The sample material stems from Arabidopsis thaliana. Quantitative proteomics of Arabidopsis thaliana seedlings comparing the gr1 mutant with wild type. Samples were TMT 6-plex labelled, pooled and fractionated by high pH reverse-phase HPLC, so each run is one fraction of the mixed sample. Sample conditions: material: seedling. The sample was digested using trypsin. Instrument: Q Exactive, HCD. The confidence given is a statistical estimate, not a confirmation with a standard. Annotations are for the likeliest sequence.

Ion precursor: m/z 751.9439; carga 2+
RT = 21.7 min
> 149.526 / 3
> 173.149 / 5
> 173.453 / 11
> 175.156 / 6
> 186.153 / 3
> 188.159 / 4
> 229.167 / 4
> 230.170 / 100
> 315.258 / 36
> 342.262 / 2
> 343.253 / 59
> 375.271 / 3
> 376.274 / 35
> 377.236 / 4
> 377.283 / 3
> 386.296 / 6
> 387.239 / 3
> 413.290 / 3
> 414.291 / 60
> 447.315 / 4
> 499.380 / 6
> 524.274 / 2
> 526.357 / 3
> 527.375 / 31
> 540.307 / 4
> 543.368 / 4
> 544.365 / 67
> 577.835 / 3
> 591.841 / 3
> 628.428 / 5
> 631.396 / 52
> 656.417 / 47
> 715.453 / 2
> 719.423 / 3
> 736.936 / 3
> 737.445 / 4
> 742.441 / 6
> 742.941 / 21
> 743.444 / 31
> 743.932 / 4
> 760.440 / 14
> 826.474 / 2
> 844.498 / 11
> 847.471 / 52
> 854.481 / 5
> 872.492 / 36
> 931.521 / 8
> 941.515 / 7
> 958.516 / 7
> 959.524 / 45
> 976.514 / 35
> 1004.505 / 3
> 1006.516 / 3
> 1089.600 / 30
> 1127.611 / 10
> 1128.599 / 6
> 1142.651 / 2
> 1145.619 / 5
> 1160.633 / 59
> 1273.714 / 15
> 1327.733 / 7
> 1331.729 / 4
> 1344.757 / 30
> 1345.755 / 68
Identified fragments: 376.27 y1 +K(tmt) | 447.32 y2 +A | 544.37 y3 +P | 631.40 y4 +S | 760.44 y5 +E | 847.47 y6 +S | 976.51 y7 +E | 1089.60 y8 +L | 1160.63 y9 +A | 343.25 b1 +(tmt)-I | 414.29 b2 +A | 527.38 b3 +L | 656.42 b4 +E | 743.44 b5 +S | 872.49 b6 +E | 959.52 b7 +S | 1127.61 b9 +PA | 526.36 y3-18 | 854.48 b6-18 | 941.52 b7-18 | 315.26 a1 | 386.30 a2 | 499.38 a3 | 715.45 a5 | 844.50 a6 | 742.94 parent-18^2 | 230.17 tag ion
First choice: (tmt)-IALESESPAK(tmt) 99%
Elemental formula: C61[13C]8H117N13[15N]2O21; Calculated mass: 1501.8758 Da; Precursor mass error: -1.7 ppm; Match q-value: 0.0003; Observed mass: 1501.873 Da